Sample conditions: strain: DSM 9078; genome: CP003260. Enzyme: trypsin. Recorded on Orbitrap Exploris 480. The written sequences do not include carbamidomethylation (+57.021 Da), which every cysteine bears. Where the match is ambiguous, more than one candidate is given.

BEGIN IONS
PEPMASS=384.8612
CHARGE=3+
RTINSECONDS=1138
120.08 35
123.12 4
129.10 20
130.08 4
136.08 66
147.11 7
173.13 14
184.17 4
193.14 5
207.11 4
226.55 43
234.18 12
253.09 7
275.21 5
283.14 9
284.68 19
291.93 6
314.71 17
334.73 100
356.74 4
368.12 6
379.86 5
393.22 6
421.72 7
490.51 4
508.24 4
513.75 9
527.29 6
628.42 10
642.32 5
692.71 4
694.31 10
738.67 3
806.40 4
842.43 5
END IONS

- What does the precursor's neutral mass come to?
  First m/z − 1.00728, then × 3: 1151.562 Da.

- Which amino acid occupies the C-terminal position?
  Lysine (K).

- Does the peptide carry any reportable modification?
  None.

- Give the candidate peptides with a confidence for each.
  1) YFSIDHDKK (prob. 0.99)

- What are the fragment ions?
  120.08 (immonium F) | 129.10 (y(1)-H2O) | 130.08 (y(1)-NH3) | 136.08 (immonium Y) | 147.11 (y(1)) | 275.21 (y(2)) | 283.14 (a(2)) | 368.12 (internal DHD) | 421.72 (y(7)++) | 527.29 (y(4)) | 642.32 (y(5)) | 842.43 (y(7))

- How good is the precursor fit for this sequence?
  Computed m/z 384.8610, giving +0.6 ppm error.

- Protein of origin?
  O-glycosyl hydrolase (Ferpe_0453, H9UAQ0), residues 167 to 175.

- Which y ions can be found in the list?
  y1, y2, y4, y5 and y7.

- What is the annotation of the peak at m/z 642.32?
  m/z 642.32: y(5), the last 5 residues (DHDKK), charge 1+.